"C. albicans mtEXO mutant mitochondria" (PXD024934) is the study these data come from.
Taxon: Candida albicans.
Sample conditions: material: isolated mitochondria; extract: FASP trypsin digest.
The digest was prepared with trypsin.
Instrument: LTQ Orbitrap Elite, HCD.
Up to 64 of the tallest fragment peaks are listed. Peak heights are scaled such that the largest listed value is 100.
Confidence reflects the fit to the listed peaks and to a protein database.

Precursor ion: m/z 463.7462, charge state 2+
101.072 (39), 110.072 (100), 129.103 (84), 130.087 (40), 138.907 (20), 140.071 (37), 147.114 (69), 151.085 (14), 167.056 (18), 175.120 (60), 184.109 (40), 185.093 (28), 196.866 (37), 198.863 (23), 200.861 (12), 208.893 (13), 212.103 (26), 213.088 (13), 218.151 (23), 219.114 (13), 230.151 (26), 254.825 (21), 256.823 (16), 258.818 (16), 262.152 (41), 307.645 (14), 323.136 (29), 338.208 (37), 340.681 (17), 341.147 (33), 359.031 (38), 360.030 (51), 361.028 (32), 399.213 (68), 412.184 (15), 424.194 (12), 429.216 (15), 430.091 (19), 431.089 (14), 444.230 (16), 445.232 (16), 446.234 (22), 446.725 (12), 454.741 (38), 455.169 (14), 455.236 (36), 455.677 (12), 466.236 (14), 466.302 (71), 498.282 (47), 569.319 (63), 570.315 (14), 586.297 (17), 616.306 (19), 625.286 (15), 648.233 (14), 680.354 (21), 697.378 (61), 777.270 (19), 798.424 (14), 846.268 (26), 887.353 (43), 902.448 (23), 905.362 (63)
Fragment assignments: 175.12 = y1 +R, 262.15 = y2 +S, 399.21 = y3 +H, 498.28 = y4 +V, 569.32 = y5 +A, 697.38 = y6 +Q, 798.42 = y7 +T, 429.22 = b4, 680.35 = y6-NH3, 340.68 = y6-NH3²⁺, 212.10 = b2-H2O, 213.09 = b2-NH3, 341.15 = b3-NH3, 412.18 = b4-NH3, 101.07 = a1, 454.74 = parent-H2O²⁺, 455.24 = parent-NH3²⁺, 110.07 = Imm-H
Rank 1: QTQAVHSR (99%)
Mods: none | Theoretical neutral mass: 925.4730 Da | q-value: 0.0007 | Observed mass: 925.478 Da | Order not fixed by the main ion series: none